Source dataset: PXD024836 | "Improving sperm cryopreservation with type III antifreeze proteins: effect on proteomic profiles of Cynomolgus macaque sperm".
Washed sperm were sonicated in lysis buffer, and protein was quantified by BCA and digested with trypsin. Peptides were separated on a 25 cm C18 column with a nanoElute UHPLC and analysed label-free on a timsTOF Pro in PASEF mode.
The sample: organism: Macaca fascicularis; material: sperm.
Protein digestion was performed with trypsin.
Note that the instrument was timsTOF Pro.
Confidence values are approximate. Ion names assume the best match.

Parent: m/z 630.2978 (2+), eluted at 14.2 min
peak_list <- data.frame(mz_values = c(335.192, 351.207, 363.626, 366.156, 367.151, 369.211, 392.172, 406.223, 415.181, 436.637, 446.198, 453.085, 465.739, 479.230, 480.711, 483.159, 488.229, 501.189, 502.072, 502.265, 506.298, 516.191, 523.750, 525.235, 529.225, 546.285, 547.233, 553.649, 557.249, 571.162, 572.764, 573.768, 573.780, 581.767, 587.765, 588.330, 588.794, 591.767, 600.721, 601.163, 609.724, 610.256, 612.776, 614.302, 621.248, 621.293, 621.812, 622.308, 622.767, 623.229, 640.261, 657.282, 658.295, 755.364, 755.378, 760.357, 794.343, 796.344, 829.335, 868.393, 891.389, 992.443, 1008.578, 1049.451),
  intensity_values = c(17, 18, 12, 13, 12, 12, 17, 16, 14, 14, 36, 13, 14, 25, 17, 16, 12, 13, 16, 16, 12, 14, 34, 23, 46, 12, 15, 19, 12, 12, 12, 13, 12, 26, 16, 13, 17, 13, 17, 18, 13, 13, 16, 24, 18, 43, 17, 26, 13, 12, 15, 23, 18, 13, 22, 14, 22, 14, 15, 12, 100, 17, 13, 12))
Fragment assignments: b4-H2O (351.207); b4 (369.211); y3 (392.172); y7²⁺ (446.198); y9²⁺ (525.235); y4 (529.225); y10-H2O²⁺ (572.764); y10²⁺ (581.767); precursor-H2O²⁺ (621.293); y5-NH3 (640.261); y5 (657.282); y6 (794.343); y7 (891.389); y8 (992.443); y9 (1049.451)
Potential peptides:
* PLGTPHQHGC[Carbamidomethyl]R (0.99)
PTMs: carbamidomethylation on C10
Formula: C52H82N20O15S
Theoretical neutral mass: 1258.5989 Da
Precursor mass error: -14.2 ppm
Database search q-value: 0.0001